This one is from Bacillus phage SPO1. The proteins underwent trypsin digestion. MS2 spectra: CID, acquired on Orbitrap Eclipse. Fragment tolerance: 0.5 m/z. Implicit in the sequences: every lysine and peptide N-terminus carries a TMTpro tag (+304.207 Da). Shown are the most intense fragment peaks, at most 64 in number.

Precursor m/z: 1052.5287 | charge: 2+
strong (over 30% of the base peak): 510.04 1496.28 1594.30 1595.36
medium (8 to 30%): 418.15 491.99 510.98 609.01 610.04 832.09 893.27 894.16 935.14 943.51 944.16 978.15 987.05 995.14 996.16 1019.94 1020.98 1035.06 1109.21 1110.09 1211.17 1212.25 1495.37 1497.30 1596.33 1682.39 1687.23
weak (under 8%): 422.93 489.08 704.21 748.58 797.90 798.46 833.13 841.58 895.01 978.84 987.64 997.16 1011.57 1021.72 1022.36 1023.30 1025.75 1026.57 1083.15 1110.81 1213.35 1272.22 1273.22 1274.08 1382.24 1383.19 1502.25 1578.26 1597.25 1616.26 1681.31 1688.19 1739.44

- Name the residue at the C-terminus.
  The residue is leucine or isoleucine (L/I).

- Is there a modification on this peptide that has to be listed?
  Yes, modified as follows: oxidation on M15.

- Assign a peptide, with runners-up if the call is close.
  1. LANTQYSEGNIVSGM[Oxidation]SL (confidence 0.99)

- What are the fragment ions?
  422.93 y4 | 510.04 y5 | 609.01 y6 | 893.27 y9 | 1022.36 y10 | 1109.21 y11 | 1272.22 y12 | 418.15 b1 | 489.08 b2 | 704.21 b4 | 832.09 b5 | 995.14 b6 | 1211.17 b8 | 1495.37 b11 | 491.99 y5-H2O | 978.15 b6-NH3 | 510.98 y5 iso1 | 610.04 y6 iso1 | 833.13 b5 iso1

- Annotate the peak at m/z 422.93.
  What appears at m/z 422.93 is y4, namely the last 4 residues (GMSL), charge 1+.

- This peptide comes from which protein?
  Gp16.2 (16.2, B6V2Q7), residues 49 to 65.